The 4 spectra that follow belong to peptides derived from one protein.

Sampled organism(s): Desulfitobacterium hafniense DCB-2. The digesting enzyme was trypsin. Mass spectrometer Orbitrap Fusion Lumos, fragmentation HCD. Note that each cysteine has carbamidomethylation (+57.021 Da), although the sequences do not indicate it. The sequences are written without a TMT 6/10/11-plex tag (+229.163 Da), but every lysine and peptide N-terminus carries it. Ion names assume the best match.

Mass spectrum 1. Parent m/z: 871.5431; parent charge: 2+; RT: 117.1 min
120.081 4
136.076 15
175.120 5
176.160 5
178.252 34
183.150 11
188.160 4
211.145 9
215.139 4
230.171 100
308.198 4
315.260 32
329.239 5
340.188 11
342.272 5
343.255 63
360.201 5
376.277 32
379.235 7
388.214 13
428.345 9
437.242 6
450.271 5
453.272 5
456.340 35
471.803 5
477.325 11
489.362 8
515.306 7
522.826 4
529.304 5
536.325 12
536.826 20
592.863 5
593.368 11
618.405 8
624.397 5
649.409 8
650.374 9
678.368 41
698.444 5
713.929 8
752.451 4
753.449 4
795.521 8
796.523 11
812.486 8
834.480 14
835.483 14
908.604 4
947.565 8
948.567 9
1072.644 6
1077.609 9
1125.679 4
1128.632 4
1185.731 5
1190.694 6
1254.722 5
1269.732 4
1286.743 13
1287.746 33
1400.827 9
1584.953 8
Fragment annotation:
ion	m/z
y1 +K	376.277
y2 +L	489.362
y3 +E	618.405
y5 +SE	834.480
y6 +I	947.565
y9 +PIE	1286.743
b1 +I	343.255
b2 +L	456.340
b5 +PIE	795.521
b6 +I	908.604
a1	315.260
a2	428.345
int(PIE)	340.188
int(LPIE)	453.272
whole tag	230.171
y5 13C	835.483
y6 13C	948.567
Proposed peptide: ILPIEISEELK (confidence 99%)

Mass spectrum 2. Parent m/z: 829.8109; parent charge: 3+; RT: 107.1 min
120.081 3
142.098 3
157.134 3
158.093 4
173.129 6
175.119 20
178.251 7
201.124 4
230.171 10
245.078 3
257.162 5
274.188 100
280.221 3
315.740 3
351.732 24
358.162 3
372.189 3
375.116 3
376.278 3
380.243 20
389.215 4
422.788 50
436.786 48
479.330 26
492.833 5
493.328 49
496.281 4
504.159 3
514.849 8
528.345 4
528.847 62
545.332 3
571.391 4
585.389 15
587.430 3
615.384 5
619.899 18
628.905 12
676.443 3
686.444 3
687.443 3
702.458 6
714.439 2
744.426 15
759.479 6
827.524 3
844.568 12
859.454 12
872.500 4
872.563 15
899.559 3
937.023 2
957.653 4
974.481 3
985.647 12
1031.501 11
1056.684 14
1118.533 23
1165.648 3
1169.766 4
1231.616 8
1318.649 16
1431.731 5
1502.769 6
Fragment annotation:
ion	m/z
y1 +R	175.119
y2 +V	274.188
y3 +D	389.215
y5 +LI	615.384
y6 +E	744.426
y7 +D	859.454
y8 +D	974.481
y9 +G	1031.501
y10 +S	1118.533
y11 +L	1231.616
y12 +S	1318.649
y13 +I	1431.731
y14 +A	1502.769
b1 +K	587.430
b2 +D	702.458
b2²⁺	351.732
b3 +G	759.479
b3²⁺	380.243
b4 +L	872.563
b4²⁺	436.786
b5 +I	985.647
b5²⁺	493.328
b6 +A	1056.684
b6²⁺	528.847
b7 +I	1169.766
b7²⁺	585.389
b8²⁺ +S	628.905
b13²⁺	872.500
b14²⁺ +E	937.023
y1-NH3	158.093
y2-NH3	257.162
y3-NH3	372.189
b8-H2O²⁺	619.899
b9-H2O²⁺	676.443
a4	844.568
a5	957.653
int(IS-CO)	173.129
int(IS)	201.124
int(DE)	245.078
int(DEL)	358.162
int(SGDD)	375.116
whole tag	230.171
Proposed peptide: KDGLIAISLSGDDELIDVR (confidence 99%)

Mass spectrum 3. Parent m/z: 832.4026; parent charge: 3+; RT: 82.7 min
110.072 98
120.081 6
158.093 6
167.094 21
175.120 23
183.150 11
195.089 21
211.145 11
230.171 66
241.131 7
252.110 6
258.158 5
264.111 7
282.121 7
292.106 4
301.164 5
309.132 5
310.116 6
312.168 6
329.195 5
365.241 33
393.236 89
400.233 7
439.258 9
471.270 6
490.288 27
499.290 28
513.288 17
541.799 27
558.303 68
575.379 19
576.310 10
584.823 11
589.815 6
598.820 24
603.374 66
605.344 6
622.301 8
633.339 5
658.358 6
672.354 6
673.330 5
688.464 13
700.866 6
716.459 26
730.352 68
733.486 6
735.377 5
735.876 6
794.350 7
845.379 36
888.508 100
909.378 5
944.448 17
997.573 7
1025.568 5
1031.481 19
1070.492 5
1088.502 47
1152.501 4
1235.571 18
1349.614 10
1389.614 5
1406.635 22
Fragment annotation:
ion	m/z
y1 +R	175.120
y6	622.301
y8 +GD	794.350
y9 +D	909.378
y12 +GSV	1152.501
b1 +Y	393.236
b2 +P	490.288
b3 +L	603.374
b4 +I	716.459
b6 +DG	888.508
b7 +H	1025.568
b7²⁺	513.288
b8²⁺ +G	541.799
b9²⁺ +N	598.820
b10²⁺ +F	672.354
b11²⁺ +G	700.866
y1-NH3	158.093
y2-CH4SO	258.158
y3-CH4SO	329.195
y4-CH4SO	400.233
y5-CH4SO	471.270
y6-CH4SO	558.303
y7-CH4SO	673.330
y8-CH4SO	730.352
y9-CH4SO	845.379
y10-CH4SO	944.448
y11-CH4SO	1031.481
y12-CH4SO	1088.502
y13-CH4SO	1235.571
y14-CH4SO	1349.614
y15-CH4SO	1406.635
b9-H2O²⁺	589.815
b12-H2O²⁺	735.377
b12-NH3²⁺	735.876
a1	365.241
a3	575.379
a4	688.464
a7	997.573
int(GH-CO)	167.094
int(PL-CO)	183.150
int(GH)	195.089
int(PL)	211.145
int(GHG)	252.110
int(HGN)	309.132
int(DGH)	310.116
int(PLID)	439.258
int(PLIDGH)	633.339
immonium H	110.072
immonium F	120.081
whole tag	230.171
Proposed peptide: YPLIDGHGNFGSVDGDSAAAM(ox)R (confidence 99%)

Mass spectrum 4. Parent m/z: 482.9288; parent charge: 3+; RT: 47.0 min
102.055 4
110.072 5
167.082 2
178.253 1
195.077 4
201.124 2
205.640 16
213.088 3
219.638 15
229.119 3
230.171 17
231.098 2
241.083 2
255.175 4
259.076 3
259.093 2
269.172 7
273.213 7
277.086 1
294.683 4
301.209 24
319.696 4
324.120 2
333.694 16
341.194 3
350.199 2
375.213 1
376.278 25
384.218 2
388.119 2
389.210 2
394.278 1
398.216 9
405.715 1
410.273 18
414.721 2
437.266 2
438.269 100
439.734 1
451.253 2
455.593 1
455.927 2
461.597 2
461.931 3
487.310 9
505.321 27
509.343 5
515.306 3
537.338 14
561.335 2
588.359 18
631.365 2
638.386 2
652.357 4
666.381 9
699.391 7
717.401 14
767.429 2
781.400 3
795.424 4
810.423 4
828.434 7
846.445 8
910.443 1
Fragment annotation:
ion	m/z
y1 +K	376.278
y2 +E	505.321
y3 +M(ox)	652.357
y4 +E	781.400
y5 +E	910.443
b1 +A	301.209
b2 +H	438.269
b2²⁺	219.638
b3 +V	537.338
b3²⁺	269.172
b4 +E	666.381
b4²⁺	333.694
b5 +E	795.424
b5²⁺	398.216
y2-H2O	487.310
y3-CH4SO	588.359
y4-CH4SO	717.401
y5-CH4SO	846.445
b5-H2O²⁺	389.210
a1	273.213
a2	410.273
a3	509.343
a4	638.386
a5	767.429
prec-CH4SO³⁺	461.597
int(VE-CO)	201.124
int(VE)	229.119
int(EE-CO)	231.098
int(EE-H2O)	241.083
int(EM(ox)-H2O)	259.076
int(EE)	259.093
int(EM(ox))	277.086
immonium E	102.055
immonium H	110.072
whole tag	230.171
prec-CH4SO³⁺ 13C	461.931
Proposed peptide: AHVEEM(ox)EK (confidence 99%)

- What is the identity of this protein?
  DNA gyrase subunit A (gyrA, B8FXX1).

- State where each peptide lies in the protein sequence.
  ILPIEISEELK (10-20), YPLIDGHGNFGSVDGDSAAAMR (102-123), AHVEEMEK (248-255), KDGLIAISLSGDDELIDVR (637-655).

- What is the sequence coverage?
  Covered residues: 60/828 (7%).